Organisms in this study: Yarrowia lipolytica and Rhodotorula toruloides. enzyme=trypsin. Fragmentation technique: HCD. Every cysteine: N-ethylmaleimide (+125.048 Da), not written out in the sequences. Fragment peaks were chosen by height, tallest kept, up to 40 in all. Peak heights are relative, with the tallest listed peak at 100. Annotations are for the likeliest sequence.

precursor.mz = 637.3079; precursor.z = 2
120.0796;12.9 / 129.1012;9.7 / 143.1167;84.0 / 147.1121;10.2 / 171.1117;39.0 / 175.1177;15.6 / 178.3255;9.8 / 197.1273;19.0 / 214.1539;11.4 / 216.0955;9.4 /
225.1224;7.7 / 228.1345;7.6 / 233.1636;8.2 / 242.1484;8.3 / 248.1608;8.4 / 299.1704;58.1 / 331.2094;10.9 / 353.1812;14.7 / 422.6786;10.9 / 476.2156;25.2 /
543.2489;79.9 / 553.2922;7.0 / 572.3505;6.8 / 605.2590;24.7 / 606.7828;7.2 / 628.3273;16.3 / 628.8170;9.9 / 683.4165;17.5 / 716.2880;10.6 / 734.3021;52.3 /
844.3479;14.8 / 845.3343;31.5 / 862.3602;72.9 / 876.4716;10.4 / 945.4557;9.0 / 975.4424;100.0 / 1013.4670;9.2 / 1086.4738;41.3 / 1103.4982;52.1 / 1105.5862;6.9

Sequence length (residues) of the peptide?
Residues: 10.

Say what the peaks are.
147.1121 is y1 | 248.1608 is y2 | 476.2156 is y3 | 605.2590 is y4 | 734.3021 is y5 | 862.3602 is y6 | 975.4424 is y7 | 1103.4982 is y8 | 171.1117 is b2 | 299.1704 is b3 | 129.1012 is y1-H2O | 716.2880 is y5-H2O | 844.3479 is y6-H2O | 845.3343 is y6-NH3 | 422.6786 is y6-H2O^2 | 1086.4738 is y8-NH3 | 543.2489 is y8-H2O^2 | 143.1167 is a2 | 214.1539 is int(QI-CO) | 228.1345 is int(VQ) | 242.1484 is int(QI)

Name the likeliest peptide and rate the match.
AVQIQEECTK - confident, 99%

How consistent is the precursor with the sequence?
The theoretical value, m/z 637.3083, yields a relative error of -0.6 ppm.

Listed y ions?
y1, y2, y3, y4, y5, y6, y7 and y8.

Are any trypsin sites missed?
Missed sites: 0.

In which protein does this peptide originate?
RNA helicase (FGENESH: predicted gene_14.60, A0A0K3CLW6, Rhodotorula toruloides), residues 207 to 216 (shared; other genes: 2).